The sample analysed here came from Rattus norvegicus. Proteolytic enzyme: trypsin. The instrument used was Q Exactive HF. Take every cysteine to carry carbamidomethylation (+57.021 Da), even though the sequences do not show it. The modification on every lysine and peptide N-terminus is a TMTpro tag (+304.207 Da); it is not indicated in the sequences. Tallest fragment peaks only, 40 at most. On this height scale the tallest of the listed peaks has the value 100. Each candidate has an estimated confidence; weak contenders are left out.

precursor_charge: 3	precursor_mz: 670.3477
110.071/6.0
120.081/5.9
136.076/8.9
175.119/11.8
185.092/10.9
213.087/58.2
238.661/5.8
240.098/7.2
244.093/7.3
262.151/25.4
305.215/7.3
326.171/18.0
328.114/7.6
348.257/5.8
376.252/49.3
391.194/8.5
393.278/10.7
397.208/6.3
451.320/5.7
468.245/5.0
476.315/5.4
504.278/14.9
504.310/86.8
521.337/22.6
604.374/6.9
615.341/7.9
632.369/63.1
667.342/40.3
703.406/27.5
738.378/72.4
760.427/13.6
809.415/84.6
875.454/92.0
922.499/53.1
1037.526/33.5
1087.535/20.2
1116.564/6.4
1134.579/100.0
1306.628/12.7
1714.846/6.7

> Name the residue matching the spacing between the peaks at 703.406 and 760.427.
Gap 57.021: glycine (G), residue mass 57.021.

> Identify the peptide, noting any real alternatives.
  AQQAGDPDLAAYLESR, probability 0.99

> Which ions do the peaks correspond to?
136.076 (imm Y), 175.119 (y(1)), 185.092 (internal-DP-CO), 213.087 (internal-DP), 244.093 (internal-AGD), 262.151 (y(2)), 305.215 (tag ion), 326.171 (internal-PDL), 328.114 (internal-DPD), 348.257 (a(1)), 376.252 (b(1)), 391.194 (y(3)), 397.208 (internal-PDLA), 468.245 (internal-PDLAA), 476.315 (a(2)), 504.278 (y(4)), 504.310 (b(2)), 604.374 (a(3)), 615.341 (b(3)-NH3), 632.369 (b(3)), 667.342 (y(5)), 703.406 (b(4)), 738.378 (y(6)), 760.427 (b(5)), 809.415 (y(7)), 875.454 (b(6)), 922.499 (y(8)), 1037.526 (y(9)), 1087.535 (b(8)), 1116.564 (y(10)-H2O), 1134.579 (y(10)), 1306.628 (y(12))

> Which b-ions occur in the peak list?
b1, b2, b3, b4, b5, b6 and b8.

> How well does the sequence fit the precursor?
Since the calculated m/z is 670.3468, the error works out to +1.3 ppm.

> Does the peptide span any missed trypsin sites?
The peptide contains none.

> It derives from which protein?
Diacylglycerol kinase iota (Dgki, F1MAB7), residues 1020 to 1035.